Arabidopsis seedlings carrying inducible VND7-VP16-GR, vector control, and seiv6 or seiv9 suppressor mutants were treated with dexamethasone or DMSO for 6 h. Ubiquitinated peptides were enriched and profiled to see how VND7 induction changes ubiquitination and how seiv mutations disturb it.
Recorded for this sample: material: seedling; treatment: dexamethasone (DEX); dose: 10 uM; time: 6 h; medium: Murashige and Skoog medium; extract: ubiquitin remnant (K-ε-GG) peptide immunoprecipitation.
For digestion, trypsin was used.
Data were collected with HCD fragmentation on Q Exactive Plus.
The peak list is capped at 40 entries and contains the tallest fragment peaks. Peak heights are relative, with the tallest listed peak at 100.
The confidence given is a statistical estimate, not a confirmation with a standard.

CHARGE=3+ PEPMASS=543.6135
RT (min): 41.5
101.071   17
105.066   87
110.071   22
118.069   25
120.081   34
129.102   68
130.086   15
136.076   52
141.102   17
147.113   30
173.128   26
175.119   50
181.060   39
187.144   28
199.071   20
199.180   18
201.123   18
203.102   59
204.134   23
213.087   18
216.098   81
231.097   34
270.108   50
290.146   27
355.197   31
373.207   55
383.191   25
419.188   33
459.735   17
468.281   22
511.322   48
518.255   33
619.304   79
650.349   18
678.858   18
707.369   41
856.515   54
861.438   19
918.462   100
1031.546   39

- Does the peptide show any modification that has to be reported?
  Modified: yes (a diglycine remnant of ubiquitin on K9).

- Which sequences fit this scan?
  SQGPDLLGK[GG]TVEDR - very strong, 99%

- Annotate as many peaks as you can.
    175.119 y1
  290.146 y2
  419.188 y3
  518.255 y4
  619.304 y5
  861.438 y6
  918.462 y7
  459.735 y7^2
  1031.546 y8
  678.858 y11^2
  707.369 y12^2
  216.098 b2
  199.071 b2-NH3
  270.108 int(GPD)
  383.191 int(GPDL)
  101.071 imm. Q

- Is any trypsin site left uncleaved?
  No site was missed.

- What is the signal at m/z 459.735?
  m/z: 459.735 | Ion: y7^2 | Description: the last 7 residues (GKTVEDR), charge 2+

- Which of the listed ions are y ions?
  y1, y2, y3, y4, y5, y6, y7, y8, y11 and y12.

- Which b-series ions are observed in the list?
  b2.